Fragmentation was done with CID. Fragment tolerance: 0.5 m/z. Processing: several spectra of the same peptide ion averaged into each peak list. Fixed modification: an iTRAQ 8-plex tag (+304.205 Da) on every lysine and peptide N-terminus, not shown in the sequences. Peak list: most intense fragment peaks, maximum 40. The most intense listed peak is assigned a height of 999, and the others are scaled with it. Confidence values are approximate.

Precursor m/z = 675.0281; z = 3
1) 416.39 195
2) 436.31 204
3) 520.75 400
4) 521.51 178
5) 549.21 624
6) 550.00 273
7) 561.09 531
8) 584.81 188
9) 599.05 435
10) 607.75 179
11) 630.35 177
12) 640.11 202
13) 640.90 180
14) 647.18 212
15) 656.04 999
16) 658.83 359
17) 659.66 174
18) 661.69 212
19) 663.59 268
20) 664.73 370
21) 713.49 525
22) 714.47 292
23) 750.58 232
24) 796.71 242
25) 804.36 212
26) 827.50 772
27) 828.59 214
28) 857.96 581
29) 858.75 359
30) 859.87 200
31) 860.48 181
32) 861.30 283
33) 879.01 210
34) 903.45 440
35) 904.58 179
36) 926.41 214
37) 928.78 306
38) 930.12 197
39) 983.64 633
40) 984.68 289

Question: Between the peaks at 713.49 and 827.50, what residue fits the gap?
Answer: The peaks are 114.01 apart, matching asparagine (N) with residue mass 114.04.

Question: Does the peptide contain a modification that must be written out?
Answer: The answer is no.

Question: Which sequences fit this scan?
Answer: MLQPEHGVNPAEIQR
Est. probability: 99%

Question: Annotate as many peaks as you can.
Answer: y3 (416.39) | b1 (436.31) | b6(2+) (520.75) | b7(2+) or b2 (549.21) | y10(2+) (561.09) | b8(2+) (599.05) | b9(2+) (656.04) | y6 (713.49) | y6 13C (714.47) | b12(2+) (804.36) | y7 (827.50) | y7 13C (828.59) | b13(2+) (861.30) | b5 (903.45) | b5 13C (904.58) | y8 (926.41) | y9 (983.64) | y9 13C (984.68)

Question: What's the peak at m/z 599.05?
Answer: The signal at m/z 599.05 is annotated b8(2+): the first 8 residues (MLQPEHGV), charge 2+.

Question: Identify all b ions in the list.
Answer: b1, b5, b6, b8, b9, b12 and b13.